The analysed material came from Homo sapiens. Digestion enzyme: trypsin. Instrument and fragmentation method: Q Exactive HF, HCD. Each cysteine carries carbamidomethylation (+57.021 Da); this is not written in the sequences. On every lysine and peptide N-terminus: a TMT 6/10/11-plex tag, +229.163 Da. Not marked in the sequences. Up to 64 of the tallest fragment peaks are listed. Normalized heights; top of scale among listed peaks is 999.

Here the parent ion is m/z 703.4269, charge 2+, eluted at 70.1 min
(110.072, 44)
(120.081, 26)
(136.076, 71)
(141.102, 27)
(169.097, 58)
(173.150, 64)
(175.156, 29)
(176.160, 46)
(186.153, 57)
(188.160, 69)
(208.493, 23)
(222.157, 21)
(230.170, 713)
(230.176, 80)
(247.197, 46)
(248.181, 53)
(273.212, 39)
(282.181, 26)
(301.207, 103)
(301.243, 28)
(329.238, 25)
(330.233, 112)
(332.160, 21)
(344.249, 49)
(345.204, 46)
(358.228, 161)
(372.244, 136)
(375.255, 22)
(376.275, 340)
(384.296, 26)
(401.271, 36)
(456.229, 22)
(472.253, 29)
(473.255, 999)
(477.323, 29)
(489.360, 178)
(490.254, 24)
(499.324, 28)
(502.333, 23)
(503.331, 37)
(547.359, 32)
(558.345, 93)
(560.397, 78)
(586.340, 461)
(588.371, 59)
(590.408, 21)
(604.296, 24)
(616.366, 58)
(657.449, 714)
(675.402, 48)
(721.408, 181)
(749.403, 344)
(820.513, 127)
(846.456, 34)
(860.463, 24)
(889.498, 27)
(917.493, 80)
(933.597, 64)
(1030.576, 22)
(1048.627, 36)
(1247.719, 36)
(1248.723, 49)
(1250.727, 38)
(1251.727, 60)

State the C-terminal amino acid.
Lysine (K)

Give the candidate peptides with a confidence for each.
QDLYPALK, confident

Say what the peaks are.
376.275 (y1+) | 489.360 (y2+) | 560.397 (y3+) | 657.449 (y4+) | 820.513 (y5+) | 933.597 (y6+) | 1048.627 (y7+) | 358.228 (b1+) | 473.255 (b2+) | 586.340 (b3+) | 749.403 (b4+) | 846.456 (b5+) | 917.493 (b6+) | 1030.576 (b7+) | 456.229 (b2-NH3+) | 330.233 (a1+) | 558.345 (a3+) | 721.408 (a4+) | 889.498 (a6+) | 141.102 (internal-PA-CO) | 169.097 (internal-PA) | 282.181 (internal-PAL) | 332.160 (internal-YPA) | 136.076 (Y immonium) | 230.170 (cleaved tag)

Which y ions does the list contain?
y1, y2, y3, y4, y5, y6 and y7.

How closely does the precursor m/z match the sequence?
By calculation the m/z is 703.4264, which means an error of +0.7 ppm.

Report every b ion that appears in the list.
b1, b2, b3, b4, b5, b6 and b7.

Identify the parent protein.
Sterol-4-alpha-carboxylate 3-dehydrogenase, decarboxylating (NSDHL, Q15738), residues 89 to 96.